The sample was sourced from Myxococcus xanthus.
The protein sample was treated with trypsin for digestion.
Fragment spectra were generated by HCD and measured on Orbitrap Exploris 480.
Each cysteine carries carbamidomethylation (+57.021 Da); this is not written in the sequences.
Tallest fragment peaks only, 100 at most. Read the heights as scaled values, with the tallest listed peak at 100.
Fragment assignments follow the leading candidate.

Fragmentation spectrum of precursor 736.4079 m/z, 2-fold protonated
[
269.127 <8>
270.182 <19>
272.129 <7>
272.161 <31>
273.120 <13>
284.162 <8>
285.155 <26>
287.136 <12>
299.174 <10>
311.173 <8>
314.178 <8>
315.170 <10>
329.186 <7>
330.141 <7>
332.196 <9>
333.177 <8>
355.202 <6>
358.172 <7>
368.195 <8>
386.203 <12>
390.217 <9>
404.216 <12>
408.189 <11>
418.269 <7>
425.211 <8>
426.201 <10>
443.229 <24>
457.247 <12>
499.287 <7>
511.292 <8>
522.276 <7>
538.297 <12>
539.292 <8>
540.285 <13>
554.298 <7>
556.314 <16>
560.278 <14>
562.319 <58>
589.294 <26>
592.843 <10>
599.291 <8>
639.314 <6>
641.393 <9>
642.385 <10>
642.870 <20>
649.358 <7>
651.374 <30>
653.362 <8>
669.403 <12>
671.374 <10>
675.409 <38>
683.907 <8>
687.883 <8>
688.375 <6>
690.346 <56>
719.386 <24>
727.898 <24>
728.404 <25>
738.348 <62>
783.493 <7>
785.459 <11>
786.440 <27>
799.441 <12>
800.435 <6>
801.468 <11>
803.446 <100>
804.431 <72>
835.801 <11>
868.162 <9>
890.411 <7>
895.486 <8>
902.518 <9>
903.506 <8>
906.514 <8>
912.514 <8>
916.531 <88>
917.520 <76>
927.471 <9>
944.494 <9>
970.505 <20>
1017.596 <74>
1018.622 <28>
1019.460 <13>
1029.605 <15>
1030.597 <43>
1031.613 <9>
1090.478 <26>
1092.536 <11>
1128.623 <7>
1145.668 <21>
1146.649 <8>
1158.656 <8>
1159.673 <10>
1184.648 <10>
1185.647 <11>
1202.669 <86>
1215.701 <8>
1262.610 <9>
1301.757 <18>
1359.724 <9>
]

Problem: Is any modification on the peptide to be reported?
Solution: No, none to report.

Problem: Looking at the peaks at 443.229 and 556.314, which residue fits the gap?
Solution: Between the peaks lies a gap of 113.085, matching leucine or isoleucine (L/I), for which the residue mass is 113.084.

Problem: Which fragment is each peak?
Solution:
mz,ion
803.446,y(8)
916.531,y(9)
690.346,y(7)
651.374,b(7)-18
589.294,y(6)
728.404,p-17^2 iso1
443.229,b(5)
727.898,p-17^2
556.314,b(6)
1029.605,y(10)
404.216,y(4)
386.203,y(4)-18
669.403,b(7)
538.297,b(6)-18
426.201,b(5)-17
315.170,b(4)
539.292,b(6)-17
425.211,b(5)-18
333.177,y(3)

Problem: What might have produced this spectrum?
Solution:
1) LGSGQLLITGQAEGK | 99%

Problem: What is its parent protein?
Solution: BON domain-containing protein (HNV28_29330, A0A4Y6C910), residues 62 to 76 (not unique: other genes encoding it, 1).

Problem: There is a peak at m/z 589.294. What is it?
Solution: Assignment for m/z 589.294: y(6), i.e. the last 6 residues (GQAEGK), charge 1+.

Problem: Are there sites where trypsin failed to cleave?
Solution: Missed sites: 0.